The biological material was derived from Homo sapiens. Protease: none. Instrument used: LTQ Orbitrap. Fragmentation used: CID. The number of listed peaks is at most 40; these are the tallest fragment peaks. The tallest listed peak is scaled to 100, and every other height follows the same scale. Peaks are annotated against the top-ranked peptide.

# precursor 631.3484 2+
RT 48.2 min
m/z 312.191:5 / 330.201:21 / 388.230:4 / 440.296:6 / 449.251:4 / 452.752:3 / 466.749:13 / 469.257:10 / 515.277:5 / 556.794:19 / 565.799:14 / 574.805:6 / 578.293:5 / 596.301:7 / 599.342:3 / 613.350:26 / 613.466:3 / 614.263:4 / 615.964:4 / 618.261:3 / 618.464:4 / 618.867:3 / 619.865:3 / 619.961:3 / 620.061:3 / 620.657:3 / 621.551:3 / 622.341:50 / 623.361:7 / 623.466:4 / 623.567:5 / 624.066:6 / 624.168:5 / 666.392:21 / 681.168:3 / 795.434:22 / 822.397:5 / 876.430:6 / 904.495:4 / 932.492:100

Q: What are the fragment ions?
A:
b8 932.492
precursor-H2O++ 622.341
b7 795.434
b6 666.392
y3 330.201
b10-H2O++ 556.794
b10++ 565.799
b8++ 466.749
y5 596.301
y10++ 574.805
b4 440.296
y7 822.397
b9++ 515.277
y5-H2O 578.293
y3-H2O 312.191
a8 904.495
y4-H2O 449.251

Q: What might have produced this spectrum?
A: LRVAPEEHPTL
Probability: 99%
Close rivals: none

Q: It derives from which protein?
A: Actin, alpha skeletal muscle (ACTA1, P68133), residues 96 to 106; it is shared, with other genes numbering 3.

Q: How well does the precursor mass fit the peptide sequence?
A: Calculation gives m/z 631.3486, hence an error of -0.3 ppm.